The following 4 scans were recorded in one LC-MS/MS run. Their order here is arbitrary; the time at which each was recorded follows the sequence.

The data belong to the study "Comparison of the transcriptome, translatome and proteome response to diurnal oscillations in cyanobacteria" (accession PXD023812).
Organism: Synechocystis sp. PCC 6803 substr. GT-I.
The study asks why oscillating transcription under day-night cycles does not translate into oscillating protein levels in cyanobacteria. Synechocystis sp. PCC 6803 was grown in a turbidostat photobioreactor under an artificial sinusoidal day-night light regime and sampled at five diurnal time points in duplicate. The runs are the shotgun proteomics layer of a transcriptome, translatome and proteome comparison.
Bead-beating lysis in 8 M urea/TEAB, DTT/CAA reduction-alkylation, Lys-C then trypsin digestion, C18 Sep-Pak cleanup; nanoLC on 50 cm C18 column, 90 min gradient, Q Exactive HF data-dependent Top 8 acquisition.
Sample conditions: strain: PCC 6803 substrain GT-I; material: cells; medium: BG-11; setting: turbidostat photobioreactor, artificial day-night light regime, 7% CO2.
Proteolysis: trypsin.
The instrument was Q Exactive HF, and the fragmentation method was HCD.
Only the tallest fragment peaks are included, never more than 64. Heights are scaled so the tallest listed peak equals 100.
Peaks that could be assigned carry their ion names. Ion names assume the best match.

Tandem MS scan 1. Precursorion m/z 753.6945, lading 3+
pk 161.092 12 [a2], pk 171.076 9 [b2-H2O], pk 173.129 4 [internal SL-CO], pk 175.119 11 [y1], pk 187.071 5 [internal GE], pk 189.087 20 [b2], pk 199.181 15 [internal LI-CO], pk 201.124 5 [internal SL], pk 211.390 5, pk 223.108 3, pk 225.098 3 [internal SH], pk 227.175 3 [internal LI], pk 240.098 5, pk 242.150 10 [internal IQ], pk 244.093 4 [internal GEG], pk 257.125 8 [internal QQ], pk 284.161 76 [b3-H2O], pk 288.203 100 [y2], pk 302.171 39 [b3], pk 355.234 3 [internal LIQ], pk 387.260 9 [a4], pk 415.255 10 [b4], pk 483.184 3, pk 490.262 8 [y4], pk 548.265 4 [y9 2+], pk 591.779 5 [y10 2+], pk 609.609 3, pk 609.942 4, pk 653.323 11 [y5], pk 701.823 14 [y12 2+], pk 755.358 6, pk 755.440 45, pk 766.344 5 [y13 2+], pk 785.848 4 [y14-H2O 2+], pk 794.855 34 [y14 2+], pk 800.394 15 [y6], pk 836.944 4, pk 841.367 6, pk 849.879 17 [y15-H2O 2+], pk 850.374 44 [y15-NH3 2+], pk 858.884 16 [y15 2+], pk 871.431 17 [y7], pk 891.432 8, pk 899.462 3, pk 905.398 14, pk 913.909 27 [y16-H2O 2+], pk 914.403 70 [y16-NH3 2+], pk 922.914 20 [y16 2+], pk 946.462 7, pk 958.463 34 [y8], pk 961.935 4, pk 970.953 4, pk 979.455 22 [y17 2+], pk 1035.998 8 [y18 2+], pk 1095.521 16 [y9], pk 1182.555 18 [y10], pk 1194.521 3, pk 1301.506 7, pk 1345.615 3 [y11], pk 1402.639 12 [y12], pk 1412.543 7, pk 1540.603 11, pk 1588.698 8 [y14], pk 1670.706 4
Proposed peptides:
- TSLIQQGEGYSHSAFYSDIR (confidence 99%)
Elution time: 41.6 minutes

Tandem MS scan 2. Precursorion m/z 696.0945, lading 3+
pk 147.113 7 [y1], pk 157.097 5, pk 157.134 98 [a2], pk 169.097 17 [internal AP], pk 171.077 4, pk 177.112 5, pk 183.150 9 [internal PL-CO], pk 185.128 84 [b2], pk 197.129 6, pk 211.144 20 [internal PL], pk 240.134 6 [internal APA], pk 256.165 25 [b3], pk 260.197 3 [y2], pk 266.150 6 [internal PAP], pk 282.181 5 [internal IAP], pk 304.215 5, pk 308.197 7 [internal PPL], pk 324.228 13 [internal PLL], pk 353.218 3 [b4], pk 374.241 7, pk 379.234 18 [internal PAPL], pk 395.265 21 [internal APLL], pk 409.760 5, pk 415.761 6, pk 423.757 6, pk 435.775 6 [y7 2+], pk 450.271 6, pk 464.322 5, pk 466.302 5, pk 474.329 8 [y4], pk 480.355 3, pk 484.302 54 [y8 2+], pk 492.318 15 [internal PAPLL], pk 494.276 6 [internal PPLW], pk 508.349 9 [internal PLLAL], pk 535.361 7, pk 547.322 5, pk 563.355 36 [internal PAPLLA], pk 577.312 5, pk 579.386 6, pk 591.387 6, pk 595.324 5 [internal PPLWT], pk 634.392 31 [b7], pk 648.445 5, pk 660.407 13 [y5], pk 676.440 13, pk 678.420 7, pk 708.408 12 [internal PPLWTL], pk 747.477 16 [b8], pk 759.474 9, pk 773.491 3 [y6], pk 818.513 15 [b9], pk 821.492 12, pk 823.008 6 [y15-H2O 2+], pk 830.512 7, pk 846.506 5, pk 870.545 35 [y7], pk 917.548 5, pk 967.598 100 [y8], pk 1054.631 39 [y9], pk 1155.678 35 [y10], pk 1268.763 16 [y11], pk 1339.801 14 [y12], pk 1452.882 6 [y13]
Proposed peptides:
- AIAPAPLLALTSPPLWTLIK (confidence 99%)
Elution time: 78.7 minutes

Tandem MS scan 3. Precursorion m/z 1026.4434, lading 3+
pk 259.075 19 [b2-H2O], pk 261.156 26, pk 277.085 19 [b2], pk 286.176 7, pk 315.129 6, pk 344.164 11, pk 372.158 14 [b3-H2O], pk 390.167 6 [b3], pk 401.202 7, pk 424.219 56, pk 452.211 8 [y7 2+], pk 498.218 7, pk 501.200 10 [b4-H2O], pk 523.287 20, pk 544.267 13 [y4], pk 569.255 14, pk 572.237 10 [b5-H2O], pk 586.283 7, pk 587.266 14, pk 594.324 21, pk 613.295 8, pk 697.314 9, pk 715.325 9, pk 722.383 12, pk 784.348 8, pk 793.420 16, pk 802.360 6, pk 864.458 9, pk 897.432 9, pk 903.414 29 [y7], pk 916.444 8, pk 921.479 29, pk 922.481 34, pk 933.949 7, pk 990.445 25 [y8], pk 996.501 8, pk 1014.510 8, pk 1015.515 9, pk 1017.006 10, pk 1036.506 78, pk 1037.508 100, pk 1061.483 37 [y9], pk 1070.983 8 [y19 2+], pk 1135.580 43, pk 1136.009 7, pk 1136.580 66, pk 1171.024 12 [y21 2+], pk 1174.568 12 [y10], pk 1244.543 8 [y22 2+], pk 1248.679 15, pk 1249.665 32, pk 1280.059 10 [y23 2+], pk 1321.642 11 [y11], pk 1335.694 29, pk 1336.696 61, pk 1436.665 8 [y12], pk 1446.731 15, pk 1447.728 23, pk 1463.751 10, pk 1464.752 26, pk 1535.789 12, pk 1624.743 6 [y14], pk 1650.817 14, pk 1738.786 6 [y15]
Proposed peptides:
- EM[Oxidation]IEAM[Oxidation]AEDSSLNSTDFIASPFDHMTR (confidence 99%)
Elution time: 51.8 minutes

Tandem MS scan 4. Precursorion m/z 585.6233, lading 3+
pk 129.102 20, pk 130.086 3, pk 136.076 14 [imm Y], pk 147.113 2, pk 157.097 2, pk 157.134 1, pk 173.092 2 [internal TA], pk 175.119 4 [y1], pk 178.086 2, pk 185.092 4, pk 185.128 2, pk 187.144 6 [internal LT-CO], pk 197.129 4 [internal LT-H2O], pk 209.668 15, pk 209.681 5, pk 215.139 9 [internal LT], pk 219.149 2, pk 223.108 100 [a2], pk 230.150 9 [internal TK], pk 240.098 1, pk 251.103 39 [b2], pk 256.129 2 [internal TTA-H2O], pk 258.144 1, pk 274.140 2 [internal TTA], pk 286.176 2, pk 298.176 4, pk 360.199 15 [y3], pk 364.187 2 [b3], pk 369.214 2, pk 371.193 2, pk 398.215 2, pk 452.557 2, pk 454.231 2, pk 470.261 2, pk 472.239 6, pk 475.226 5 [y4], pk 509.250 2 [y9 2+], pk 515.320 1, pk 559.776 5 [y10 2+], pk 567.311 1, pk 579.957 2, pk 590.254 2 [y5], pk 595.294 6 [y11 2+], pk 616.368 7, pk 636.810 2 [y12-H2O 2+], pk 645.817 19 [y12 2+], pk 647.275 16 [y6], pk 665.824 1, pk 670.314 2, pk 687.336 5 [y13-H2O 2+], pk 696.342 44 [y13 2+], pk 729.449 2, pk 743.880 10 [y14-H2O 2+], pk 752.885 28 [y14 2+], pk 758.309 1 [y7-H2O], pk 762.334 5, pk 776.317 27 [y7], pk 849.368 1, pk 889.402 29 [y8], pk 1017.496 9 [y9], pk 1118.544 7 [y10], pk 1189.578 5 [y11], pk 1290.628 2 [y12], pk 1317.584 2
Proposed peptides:
- SYLTTATKIEGDDQGR (confidence 99%)
Elution time: 30.6 minutes